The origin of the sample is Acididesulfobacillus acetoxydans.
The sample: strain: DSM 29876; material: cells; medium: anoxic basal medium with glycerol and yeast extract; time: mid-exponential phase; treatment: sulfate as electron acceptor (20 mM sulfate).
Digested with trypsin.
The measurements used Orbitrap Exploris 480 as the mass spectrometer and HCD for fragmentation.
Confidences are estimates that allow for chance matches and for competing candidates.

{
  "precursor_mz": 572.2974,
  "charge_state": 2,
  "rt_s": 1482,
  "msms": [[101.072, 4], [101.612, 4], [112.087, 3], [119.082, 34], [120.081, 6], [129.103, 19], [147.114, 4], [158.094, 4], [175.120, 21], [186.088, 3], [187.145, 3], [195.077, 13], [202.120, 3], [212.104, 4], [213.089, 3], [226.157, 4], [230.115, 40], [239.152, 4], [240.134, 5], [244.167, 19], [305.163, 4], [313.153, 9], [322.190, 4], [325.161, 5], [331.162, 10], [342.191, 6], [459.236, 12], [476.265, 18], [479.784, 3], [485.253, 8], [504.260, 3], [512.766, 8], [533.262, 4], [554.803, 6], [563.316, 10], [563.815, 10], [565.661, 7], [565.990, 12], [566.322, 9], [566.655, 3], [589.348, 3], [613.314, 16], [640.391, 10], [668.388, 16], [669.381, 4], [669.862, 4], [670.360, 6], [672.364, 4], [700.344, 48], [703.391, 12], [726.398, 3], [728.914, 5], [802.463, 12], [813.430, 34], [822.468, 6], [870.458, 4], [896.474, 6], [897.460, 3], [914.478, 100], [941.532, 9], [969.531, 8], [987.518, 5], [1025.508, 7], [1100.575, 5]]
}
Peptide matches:
  TQTLSQYFR | 0.99
Calculated mass: 1142.5720 Da
Matched intensity: 51%
Organism: Acididesulfobacillus acetoxydans
Measured neutral mass: 1142.580 Da
Stretches of unproven order: T1-Q2
Explained peaks:
mz,ion
101.07,Imm-Q
112.09,Imm-R-NH3
120.08,Imm-F
158.09,y1-NH3
175.12,y1
202.12,a2
212.10,b2-H2O
213.09,b2-NH3
230.12,b2
305.16,y2-NH3
313.15,b3-H2O
322.19,y2
331.16,b3
485.25,y3
512.77,y8-H2O^2
613.31,y4
700.34,y5
813.43,y6
896.47,y7-H2O
914.48,y7
1025.51,y8-NH3